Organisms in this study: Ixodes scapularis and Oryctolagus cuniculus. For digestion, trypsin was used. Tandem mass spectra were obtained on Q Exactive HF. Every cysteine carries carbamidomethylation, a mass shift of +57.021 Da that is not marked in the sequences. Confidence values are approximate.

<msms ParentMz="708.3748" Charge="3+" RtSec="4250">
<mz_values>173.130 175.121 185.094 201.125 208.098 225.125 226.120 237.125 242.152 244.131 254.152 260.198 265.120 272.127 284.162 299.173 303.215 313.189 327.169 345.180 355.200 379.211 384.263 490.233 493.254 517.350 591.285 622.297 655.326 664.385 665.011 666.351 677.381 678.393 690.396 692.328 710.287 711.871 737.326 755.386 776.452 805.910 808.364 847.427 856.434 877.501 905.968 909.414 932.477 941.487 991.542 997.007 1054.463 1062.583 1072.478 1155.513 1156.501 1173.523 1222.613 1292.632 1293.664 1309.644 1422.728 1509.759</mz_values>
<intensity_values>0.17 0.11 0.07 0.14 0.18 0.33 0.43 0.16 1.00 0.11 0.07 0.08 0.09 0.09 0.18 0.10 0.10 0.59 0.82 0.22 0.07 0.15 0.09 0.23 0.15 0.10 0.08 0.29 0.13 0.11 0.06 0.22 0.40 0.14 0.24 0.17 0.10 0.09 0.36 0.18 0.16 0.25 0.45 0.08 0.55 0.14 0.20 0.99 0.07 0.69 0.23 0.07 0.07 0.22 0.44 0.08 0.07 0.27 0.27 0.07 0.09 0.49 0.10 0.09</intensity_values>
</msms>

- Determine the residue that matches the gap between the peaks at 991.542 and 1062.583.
  The peaks are 71.041 apart, matching alanine (A) with residue mass 71.037.

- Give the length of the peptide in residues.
  Residues: 19.

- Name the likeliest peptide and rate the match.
  LQAVTTSLSCANTVCTLRK
ID confidence: 0.99
Close rivals: none

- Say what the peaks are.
  * 173.13 = internal-VT-CO
* 201.13 = internal-VT
* 225.13 = b2-NH3
* 242.15 = b2
* 299.17 = internal-QAV
* 303.22 = y2
* 313.19 = b3
* 517.35 = y4
* 655.33 = y11^2
* 677.38 = y5
* 711.87 = y12^2
* 755.39 = y13^2
* 776.45 = y6
* 805.91 = y14^2
* 847.43 = y15-H2O^2
* 856.43 = y15^2
* 877.50 = y7
* 905.97 = y16^2
* 932.48 = y17-H2O^2
* 941.49 = y17^2
* 991.54 = y8
* 997.01 = y18-NH3^2
* 1062.58 = y9
* 1222.61 = y10
* 1309.64 = y11
* 1422.73 = y12
* 1509.76 = y13